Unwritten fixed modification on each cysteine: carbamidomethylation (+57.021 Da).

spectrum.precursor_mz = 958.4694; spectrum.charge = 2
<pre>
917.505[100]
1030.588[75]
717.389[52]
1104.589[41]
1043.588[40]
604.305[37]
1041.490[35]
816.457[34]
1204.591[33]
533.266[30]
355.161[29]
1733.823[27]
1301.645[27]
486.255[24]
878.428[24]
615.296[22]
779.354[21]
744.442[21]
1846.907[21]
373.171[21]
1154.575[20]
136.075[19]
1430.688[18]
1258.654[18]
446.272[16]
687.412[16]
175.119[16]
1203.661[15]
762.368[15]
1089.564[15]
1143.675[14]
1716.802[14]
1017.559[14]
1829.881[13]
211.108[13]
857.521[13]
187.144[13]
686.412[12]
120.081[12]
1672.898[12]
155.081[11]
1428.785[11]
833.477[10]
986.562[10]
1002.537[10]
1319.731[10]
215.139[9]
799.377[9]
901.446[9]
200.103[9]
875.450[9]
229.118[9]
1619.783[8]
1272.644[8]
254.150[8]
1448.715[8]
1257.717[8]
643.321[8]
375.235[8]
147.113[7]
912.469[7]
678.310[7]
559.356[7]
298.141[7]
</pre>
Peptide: [Acetyl]-SVSGLEFLYVTEECIK (0.99)
Modified residues: acetylation on the N-terminus
Chemical formula: C86H134N18O29S
Monoisotopic mass: 1914.9285 Da
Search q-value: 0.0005
Measured neutral mass: 1914.924 Da
Peak labels: y8 at 1041.490, b4-H2O at 355.161, y10 at 1301.645, b5 at 486.255, y7 at 878.428, b6 at 615.296, y6 at 779.354, b4 at 373.171, y9 at 1154.575, Y immonium at 136.075, y11 at 1430.688, b7 at 762.368, b2-H2O at 211.108, F immonium at 120.081, b8 at 875.450, b2 at 229.118, y1 at 147.113, y5 at 678.310, b3-H2O at 298.141

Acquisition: The sample was obtained from Nicotiana benthamiana. Experimental condition: material: leaf nuclear fractions and isolated Cajal bodies; extract: fluorescence-activated sorted nuclei and particles, crosslink reversed; method: label-free, Orbitrap Exploris 480, top20 HCD; pooled peak list. The protease used was trypsin. Fragments with a clear isotope pattern were recalculated as singly charged ions.